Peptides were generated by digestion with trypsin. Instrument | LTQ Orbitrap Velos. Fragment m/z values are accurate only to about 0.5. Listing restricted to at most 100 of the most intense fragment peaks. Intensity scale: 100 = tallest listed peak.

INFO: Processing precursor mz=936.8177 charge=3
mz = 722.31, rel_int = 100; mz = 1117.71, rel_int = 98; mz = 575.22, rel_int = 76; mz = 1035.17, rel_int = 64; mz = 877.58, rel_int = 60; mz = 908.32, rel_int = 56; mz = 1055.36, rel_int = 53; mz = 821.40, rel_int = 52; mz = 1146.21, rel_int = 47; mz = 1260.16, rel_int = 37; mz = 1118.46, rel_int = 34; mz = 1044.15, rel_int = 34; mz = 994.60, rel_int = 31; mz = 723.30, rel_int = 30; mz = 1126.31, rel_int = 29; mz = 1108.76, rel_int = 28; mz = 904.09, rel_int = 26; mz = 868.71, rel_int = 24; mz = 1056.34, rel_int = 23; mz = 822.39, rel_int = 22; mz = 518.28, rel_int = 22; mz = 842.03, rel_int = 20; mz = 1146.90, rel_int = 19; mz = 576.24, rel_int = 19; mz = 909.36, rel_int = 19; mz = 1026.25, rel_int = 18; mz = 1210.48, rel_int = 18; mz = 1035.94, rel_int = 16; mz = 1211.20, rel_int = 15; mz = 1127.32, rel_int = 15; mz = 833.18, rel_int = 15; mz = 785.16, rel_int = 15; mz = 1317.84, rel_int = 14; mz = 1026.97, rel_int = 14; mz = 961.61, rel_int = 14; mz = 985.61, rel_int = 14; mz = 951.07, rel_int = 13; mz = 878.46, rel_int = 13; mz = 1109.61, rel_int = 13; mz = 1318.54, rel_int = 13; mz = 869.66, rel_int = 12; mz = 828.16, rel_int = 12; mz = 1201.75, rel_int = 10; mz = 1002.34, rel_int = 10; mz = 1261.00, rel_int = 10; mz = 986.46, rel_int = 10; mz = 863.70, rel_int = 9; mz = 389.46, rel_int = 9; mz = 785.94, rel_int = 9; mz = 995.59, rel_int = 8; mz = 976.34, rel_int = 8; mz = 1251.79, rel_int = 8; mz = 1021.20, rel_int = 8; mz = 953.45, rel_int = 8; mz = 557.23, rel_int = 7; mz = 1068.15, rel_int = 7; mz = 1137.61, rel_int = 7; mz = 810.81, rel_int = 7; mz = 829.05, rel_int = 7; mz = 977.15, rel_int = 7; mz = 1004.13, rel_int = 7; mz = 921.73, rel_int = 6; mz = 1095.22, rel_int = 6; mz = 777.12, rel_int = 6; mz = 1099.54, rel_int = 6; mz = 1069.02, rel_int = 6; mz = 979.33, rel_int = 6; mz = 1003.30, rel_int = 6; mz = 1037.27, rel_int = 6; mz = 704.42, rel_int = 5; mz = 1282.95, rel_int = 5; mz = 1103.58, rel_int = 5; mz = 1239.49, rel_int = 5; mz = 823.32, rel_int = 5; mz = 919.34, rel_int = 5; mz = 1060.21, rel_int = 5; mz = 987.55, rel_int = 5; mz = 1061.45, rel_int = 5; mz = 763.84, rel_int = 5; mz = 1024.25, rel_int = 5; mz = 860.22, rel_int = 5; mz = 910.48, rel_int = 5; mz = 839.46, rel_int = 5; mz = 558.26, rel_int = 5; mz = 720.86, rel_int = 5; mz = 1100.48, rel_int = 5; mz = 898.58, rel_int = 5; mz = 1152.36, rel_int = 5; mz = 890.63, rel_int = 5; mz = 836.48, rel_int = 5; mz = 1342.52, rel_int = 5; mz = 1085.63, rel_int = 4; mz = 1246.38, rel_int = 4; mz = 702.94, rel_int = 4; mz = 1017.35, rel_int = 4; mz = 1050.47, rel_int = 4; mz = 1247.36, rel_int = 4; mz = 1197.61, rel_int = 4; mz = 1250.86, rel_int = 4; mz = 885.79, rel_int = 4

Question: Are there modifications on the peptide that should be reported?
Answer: None to report.

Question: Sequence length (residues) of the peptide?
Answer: A total of 25 residues.

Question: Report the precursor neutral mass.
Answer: It comes to 2807.431 Da, via (m/z − 1.00728) × 3.

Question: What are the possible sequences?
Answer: VKNLSDQVSNELLELAFSVFGEVDR
Confidence: 99%

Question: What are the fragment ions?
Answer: 518.28 y(4), 575.22 y(5), 722.31 y(6), 821.40 y(7), 908.32 y(8), 1055.36 y(9), 1126.31 y(10), 1239.49 y(11), 904.09 y(24)(3+), 1085.63 b(10), 720.86 b(13)(2+), 842.03 b(15)(2+), 877.58 b(16)(2+), 951.07 b(17)(2+), 994.60 b(18)(2+), 1044.15 b(19)(2+), 1117.71 b(20)(2+), 1146.21 b(21)(2+), 1210.48 b(22)(2+), 1260.16 b(23)(2+), 1317.84 b(24)(2+), 557.23 y(5)-18, 953.45 b(9)-18, 985.61 b(18)-18(2+), 1035.17 b(19)-18(2+), 1108.76 b(20)-18(2+), 1201.75 b(22)-18(2+), 785.16 b(14)(2+) or b(7), 576.24 y(5) isotope, 723.30 y(6) isotope, 822.39 y(7) isotope, 909.36 y(8) isotope, 1056.34 y(9) isotope, 1127.32 y(10) isotope

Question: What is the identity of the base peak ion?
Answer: Ion y(6) is the peak at m/z 722.31: the last 6 residues (FGEVDR), charge 1+.

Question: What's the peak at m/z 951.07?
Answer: It is b(17)(2+) at m/z 951.07: the first 17 residues (VKNLSDQVSNELLELAF), charge 2+.

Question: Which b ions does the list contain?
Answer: b10, b13, b15, b16, b17, b18, b19, b20, b21, b22, b23 and b24.

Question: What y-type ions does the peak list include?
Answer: y4, y5, y6, y7, y8, y9, y10, y11 and y24.